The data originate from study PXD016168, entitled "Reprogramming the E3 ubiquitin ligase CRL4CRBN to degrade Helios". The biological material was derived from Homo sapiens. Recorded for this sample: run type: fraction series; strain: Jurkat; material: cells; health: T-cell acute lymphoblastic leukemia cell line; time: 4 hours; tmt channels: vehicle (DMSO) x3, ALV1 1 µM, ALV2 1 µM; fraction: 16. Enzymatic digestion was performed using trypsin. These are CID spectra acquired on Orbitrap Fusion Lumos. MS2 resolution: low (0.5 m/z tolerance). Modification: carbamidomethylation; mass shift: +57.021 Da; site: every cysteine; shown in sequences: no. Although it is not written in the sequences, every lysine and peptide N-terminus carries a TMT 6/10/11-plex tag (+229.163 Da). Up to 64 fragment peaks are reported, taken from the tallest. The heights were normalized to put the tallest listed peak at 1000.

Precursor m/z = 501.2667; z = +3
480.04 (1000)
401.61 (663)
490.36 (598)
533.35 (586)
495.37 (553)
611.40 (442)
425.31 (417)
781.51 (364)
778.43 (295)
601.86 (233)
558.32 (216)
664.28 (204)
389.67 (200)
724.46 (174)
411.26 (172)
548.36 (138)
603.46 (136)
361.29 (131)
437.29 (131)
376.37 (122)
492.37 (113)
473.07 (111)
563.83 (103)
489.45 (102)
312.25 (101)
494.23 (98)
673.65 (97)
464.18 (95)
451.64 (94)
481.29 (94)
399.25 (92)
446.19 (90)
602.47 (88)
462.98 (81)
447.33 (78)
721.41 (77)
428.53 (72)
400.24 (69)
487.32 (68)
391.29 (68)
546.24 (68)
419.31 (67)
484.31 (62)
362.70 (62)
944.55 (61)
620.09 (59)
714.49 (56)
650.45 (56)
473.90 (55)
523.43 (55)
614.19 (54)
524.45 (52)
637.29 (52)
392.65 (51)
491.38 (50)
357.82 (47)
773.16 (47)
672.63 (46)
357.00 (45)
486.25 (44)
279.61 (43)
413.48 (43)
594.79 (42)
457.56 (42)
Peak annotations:
- y2, 312.25
- y3, 411.26
- y4, 558.32
- y5, 721.41
- y5++, 361.29
- y6, 778.43
- y6++, 389.67
- y7++, 446.19
- y9+++, 401.61
- b3, 611.40
- b4, 724.46
- b5, 781.51
- b5++, 391.29
- b6, 944.55
- b6++, 473.07
- b9++, 664.28
- prec-H2O+++, 495.37
Likeliest peptide: AYFLGYM[+15.9949]VHR, confident
Calculated monoisotopic mass: 1500.7750 Da | Precursor error: +2.1 ppm | Source protein: DNA-directed RNA polymerase II subunit RPB2 (POLR2B, P30876) | Residues the ladder does not order: Y2-F3